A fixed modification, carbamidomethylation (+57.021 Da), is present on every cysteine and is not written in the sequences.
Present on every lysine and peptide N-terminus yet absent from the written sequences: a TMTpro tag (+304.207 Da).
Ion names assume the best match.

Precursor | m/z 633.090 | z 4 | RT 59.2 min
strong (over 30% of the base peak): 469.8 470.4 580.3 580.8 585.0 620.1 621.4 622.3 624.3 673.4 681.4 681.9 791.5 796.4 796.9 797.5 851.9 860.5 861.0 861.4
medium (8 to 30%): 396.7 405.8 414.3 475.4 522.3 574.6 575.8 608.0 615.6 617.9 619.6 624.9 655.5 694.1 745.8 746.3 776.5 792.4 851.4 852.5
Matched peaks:
m/z 405.8: b5(2+)
m/z 469.8: b6(2+)
m/z 475.4: b2
m/z 522.3: y4
m/z 585.0: b8(2+)
m/z 621.4: y5
m/z 655.5: b4-H2O
m/z 673.4: b4
m/z 681.4: y12(2+)
m/z 745.8: y13(2+) or b11-H2O(2+)
m/z 791.5: y7
m/z 792.4: y7 M+1
m/z 796.4: y14(2+)
m/z 851.4: y15-H2O(2+)
m/z 860.5: y15(2+)
Hits:
- VAPTHQTEPSRDDGLVAIYR, confident
Calculated mass: 2528.3308 Da
Share of listed intensity explained: 43%
Bonds covered: 8 of 19
Protein match: Type II/IV secretion system ATP hydrolase TadA/VirB11/CpaF, TadA subfamily (KY5_5140, A0A291QF25)
Taxon: Streptomyces formicae
Order not fixed by the main ion series: V1-A2, P3-T4, T7-E8, P9-D13, G14-L15, A17-R20

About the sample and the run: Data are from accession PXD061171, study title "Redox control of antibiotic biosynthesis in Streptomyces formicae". The sample originates from Streptomyces formicae. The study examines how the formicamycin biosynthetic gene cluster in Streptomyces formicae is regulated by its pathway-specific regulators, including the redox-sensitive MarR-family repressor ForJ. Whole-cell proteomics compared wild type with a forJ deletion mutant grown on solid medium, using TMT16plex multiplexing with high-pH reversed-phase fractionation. Recorded for this sample: material: whole-cell biomass; medium: SFM agar; time: 5 days growth. Digestion was done with trypsin. Recorded with CID fragmentation (instrument: Orbitrap Eclipse). Fragment m/z values are accurate only to about 0.5.